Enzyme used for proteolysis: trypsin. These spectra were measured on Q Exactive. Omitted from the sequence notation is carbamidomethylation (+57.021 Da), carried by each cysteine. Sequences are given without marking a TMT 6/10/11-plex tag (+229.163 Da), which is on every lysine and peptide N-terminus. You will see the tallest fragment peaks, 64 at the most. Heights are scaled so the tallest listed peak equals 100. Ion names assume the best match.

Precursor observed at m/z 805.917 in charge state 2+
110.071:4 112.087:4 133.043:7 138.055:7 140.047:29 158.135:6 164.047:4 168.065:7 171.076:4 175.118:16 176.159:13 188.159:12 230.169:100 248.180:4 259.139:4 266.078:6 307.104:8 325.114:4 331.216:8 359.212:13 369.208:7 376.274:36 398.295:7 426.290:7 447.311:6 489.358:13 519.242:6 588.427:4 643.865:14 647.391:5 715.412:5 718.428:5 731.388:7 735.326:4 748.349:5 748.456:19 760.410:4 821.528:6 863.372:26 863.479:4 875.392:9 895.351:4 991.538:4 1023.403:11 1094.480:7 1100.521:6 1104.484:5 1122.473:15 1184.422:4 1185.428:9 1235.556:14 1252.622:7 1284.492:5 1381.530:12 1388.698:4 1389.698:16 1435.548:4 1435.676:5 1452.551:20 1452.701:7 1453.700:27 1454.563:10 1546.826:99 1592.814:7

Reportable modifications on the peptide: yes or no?
The answer is no.

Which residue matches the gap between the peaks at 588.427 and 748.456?
The distance between the peaks is 160.029, which fits the residue mass of cysteine (C) with carbamidomethylation, 160.031.

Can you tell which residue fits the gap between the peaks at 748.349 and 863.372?
Gap of 115.023 observed, consistent with residue mass 115.027 for aspartate (D).

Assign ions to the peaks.
y1 376.27, y2 489.36, y3 588.43, y4 748.46, y5 863.48, y6 991.54, y8 1252.62, b1 359.21, b2 519.24, b4 748.35, b5 863.37, b6 1023.40, b7 1122.47, b8 1235.56, a1 331.22, a7 1094.48, imm. C(cam) 133.04, cleaved tag 230.17

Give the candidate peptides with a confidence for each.
ECTQDCVIK - secure